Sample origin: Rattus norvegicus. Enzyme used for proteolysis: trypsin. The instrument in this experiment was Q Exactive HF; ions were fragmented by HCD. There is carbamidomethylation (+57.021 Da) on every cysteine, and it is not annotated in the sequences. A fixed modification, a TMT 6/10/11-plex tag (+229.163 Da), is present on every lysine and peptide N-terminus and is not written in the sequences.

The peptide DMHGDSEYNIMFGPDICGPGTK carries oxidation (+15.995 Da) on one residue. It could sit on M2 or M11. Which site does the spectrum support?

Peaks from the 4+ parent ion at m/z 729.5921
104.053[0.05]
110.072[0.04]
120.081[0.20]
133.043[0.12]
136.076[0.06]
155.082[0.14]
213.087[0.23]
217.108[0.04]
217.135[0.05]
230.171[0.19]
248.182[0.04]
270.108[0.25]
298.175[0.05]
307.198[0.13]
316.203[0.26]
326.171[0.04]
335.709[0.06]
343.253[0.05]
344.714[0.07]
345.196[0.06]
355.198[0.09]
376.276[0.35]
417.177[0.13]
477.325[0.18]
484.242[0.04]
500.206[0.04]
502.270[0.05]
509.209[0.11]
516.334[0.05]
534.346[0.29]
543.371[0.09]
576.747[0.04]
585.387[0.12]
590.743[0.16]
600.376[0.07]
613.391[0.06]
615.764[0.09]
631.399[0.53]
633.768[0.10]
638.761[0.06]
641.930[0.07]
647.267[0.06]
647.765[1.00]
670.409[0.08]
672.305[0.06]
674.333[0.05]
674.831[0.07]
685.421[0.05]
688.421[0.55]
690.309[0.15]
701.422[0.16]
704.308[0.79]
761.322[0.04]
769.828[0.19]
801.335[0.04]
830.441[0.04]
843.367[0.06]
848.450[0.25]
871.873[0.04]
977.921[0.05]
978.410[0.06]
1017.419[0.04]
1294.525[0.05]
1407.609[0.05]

ion(s): b8++ at 590.743, b9++ at 647.765 and b10++ at 704.308 | fits: M2 | does not fit: M11. The site is M2, that is, DM(ox)HGDSEYNIMFGPDICGPGTK.

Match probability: 0.99
Fragment annotation:
104.053  M immonium
110.072  H immonium
120.081  F immonium
133.043  C(cam) immonium
136.076  Y immonium
155.082  int(GP)
213.087  int(PD)
230.171  tag ion
270.108  int(GPD)
307.198  y4-H2O++
316.203  y4++
326.171  int(PDI)
335.709  y5-H2O++
344.714  y5++
345.196  b1
376.276  y1
417.177  int(FGPD)
477.325  y2
500.206  b7-H2O++
509.209  b7++
516.334  y3-H2O
534.346  y3
590.743  b8++
613.391  y4-H2O
631.399  y4
638.761  b9-H2O++
647.765  b9++
670.409  y5-H2O
688.421  y5
704.308  b10++
761.322  b11-NH3++
769.828  b11++
801.335  b5
830.441  y6-H2O
843.367  b12++
848.450  y6
871.873  b13++
977.921  b15++
1017.419  b7
1294.525  b9
1407.609  b10